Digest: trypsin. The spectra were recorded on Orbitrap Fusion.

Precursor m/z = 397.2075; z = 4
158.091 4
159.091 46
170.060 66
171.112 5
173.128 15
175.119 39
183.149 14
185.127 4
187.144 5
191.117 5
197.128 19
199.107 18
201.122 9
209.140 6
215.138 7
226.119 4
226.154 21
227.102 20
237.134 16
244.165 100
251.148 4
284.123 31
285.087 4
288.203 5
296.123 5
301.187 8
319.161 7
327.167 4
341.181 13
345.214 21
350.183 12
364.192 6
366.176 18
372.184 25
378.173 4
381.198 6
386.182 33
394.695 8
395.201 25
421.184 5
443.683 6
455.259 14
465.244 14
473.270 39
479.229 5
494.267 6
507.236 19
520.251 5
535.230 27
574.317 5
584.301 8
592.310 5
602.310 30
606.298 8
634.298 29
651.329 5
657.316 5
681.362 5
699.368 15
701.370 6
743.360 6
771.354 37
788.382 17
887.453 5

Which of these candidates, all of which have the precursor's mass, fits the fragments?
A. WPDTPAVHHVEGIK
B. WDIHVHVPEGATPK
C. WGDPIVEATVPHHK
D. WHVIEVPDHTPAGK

WDIHVHVPEGATPK, option B.

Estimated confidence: 99%
Peak annotations: 159.091 immonium W; 226.154 y2-H2O+; 244.165 y2+; 284.123 internal PEG; 327.167 internal GATP; 341.181 y7-H2O++; 345.214 y3+; 350.183 y7++; 366.176 internal DIH; 394.695 b6++; 455.259 y5-H2O+; 465.244 internal DIHV; 473.270 y5+; 584.301 y6-H2O+; 602.310 y6+; 651.329 b5+; 681.362 y7-H2O+; 699.368 y7+; 788.382 b6+; 887.453 b7+